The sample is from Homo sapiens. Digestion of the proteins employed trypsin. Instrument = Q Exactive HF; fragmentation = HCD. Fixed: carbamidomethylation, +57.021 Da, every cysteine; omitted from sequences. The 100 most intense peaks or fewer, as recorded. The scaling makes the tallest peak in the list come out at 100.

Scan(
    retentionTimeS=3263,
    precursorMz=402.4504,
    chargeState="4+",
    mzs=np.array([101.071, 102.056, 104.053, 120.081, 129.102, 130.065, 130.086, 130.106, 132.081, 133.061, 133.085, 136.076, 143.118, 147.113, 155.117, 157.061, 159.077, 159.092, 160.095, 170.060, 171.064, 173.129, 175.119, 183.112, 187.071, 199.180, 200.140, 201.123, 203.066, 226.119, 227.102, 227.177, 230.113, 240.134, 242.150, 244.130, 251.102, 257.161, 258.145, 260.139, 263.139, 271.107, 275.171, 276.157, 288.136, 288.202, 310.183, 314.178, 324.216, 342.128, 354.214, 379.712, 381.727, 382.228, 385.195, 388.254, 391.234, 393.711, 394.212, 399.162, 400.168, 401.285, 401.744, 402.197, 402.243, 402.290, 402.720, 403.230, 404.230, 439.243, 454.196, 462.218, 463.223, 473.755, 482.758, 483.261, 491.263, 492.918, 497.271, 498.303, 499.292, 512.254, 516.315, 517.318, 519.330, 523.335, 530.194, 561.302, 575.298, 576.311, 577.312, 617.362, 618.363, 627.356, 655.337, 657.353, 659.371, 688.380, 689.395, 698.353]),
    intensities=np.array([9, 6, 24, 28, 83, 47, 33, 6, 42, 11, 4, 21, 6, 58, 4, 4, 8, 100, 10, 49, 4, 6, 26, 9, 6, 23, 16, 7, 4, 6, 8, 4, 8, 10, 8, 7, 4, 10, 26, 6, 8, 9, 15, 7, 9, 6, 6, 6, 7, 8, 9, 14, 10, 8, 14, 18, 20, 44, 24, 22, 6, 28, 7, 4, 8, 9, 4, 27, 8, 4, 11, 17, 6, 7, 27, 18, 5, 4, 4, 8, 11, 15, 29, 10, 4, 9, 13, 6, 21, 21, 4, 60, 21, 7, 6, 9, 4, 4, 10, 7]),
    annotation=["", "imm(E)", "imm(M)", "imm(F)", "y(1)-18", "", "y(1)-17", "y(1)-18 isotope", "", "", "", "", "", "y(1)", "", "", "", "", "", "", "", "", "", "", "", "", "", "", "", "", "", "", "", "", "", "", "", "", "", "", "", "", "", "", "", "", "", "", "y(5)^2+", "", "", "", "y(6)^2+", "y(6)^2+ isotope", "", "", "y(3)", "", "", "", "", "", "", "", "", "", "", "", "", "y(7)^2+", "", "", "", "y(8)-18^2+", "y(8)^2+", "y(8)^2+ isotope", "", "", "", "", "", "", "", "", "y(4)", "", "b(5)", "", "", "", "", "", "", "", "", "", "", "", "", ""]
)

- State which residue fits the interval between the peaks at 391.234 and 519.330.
  The residue matching the gap of 128.096 is lysine (K), residue mass 128.095.

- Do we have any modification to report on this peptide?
  No, none.

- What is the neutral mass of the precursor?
  Using (m/z − 1.00728) × 4, the mass is 1605.772 Da.

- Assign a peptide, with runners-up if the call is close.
  MPEDGLSDDKKPFK [99%]

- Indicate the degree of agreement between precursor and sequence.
  theoretical_mz=402.4500; error=+1.0 ppm.

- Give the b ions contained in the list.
  b5.

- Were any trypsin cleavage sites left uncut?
  1; cleavage was missed after K10.

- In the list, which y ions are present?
  y1, y3, y4, y5, y6, y7 and y8.